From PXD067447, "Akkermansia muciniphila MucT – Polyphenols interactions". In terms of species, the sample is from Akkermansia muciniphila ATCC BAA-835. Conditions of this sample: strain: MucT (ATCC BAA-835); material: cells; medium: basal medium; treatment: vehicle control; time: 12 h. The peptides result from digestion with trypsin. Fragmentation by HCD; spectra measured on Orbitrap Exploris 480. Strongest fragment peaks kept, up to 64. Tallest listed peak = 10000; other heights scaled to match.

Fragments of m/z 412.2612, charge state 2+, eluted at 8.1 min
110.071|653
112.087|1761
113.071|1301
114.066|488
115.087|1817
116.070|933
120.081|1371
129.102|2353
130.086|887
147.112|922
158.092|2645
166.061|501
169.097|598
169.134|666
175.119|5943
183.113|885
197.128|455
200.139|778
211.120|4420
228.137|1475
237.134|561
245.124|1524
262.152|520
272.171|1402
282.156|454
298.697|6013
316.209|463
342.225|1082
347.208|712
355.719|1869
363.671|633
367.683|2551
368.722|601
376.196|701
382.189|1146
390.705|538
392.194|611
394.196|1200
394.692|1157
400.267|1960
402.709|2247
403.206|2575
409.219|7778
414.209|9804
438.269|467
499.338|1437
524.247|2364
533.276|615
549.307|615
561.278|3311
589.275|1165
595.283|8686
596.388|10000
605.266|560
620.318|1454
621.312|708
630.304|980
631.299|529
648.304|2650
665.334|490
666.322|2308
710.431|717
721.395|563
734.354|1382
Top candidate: INPVKPR
Confidence in the match: 99%
Modifications: none
Molecular formula: C37H66N12O9
Calculated monoisotopic mass: 822.5076 Da
Mass error: +0.3 ppm
Explained intensity: 31%
Bond coverage: 6 of 6
From protein: YkgJ family cysteine cluster protein (Amuc_1893, B2UN96)
Protein positions: 82-88
Taxon: Akkermansia muciniphila
Measured neutral mass: 822.508 Da
Fragment annotation:
112.087 → immonium R-17
158.092 → y1-17
175.119 → y1
200.139 → a2
228.137 → b2
272.171 → y2
298.697 → y5^2+
347.208 → y6-17^2+
355.719 → y6^2+
400.267 → y3
499.338 → y4
596.388 → y5
710.431 → y6
Another precursor seems to contribute: ARADFSR [z=2] - y2 262.152, y3 409.219, b4 414.209, y4 524.247, b5 561.278, y5 595.283